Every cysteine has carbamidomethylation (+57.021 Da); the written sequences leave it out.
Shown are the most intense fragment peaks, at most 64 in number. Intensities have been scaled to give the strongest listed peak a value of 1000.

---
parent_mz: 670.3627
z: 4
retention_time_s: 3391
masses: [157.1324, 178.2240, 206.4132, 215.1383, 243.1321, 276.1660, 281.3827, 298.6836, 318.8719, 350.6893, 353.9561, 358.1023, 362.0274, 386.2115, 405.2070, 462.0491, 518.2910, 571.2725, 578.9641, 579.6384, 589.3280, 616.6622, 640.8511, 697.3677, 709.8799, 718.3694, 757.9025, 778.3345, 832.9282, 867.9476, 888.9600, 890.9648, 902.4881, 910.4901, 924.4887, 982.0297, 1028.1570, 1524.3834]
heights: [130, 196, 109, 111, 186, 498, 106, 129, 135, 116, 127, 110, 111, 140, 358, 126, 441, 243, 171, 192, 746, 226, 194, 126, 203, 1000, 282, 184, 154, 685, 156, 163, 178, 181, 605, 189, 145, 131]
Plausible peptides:
  (ac)-IFKVGDTVVYPHHGAALIEAIETR 0.90
Modifications: acetylation on the N-terminus
Elemental formula: C123H192N32O35
Monoisotopic mass: 2677.4228 Da
Error: -0.4 ppm
Share of listed intensity explained: 67%
Protein's organism: Mycolicibacterium smegmatis
Precursor neutral mass: 2677.422 Da
Peak assignments:
215.14  int. IE-CO
243.13  int. IE
276.17  y2
405.21  y3
518.29  y4
571.27  int. PHHGAA
578.96  b16³⁺
589.33  y5
616.66  b17³⁺
640.85  y12²⁺
697.37  b19³⁺
718.37  y6
757.90  y14²⁺
867.95  b16²⁺
888.96  y16²⁺
902.49  b8
924.49  b17²⁺

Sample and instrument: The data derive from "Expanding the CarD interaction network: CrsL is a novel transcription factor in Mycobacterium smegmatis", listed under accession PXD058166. The sample was obtained from Mycolicibacterium smegmatis. Conditions of this sample: material: cells; genotype: CarD-FLAG; treatment: anhydrotetracycline induction; dose: 1 ng/mL anhydrotetracycline; time: stationary phase (24 h); medium: Middlebrook 7H9 with 0.2% glycerol and 0.05% Tween 80; extract: anti-FLAG immunoprecipitation eluate. Digestion enzyme: trypsin. Mass spectrometer: Orbitrap Fusion Lumos. Fragmentation method: HCD.